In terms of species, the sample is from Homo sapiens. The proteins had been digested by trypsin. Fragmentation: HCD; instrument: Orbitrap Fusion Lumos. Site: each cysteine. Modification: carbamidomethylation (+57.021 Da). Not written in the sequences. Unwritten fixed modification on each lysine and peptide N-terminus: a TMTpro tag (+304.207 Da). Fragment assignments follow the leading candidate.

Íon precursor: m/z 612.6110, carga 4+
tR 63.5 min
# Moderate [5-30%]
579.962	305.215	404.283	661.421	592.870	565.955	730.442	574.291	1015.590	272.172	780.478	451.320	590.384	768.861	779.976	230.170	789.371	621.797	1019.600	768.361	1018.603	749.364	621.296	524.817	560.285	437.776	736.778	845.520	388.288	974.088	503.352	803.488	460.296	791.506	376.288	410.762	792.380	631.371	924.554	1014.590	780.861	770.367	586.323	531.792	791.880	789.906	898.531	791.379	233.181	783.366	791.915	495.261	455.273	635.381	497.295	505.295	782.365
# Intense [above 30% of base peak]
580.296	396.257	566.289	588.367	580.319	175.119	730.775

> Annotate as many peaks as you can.
y1 at 175.12, whole tag at 305.22, a1 at 376.29, y4++ at 396.26, b1 at 404.28, y5-H3PO4++ at 437.78, b2 at 503.35, b3 at 590.38, b4 at 661.42, b10-H3PO4++ at 779.98, b10-H3PO4++ 13C at 780.48, y4 at 791.51

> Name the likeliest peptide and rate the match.
VVSAPVGKET[Phospho]PSKR (confidence 0.99)

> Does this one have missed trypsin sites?
2, located after K8 and K13.

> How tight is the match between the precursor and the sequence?
Using the theoretical m/z of 612.6105, one obtains an error of +0.8 ppm.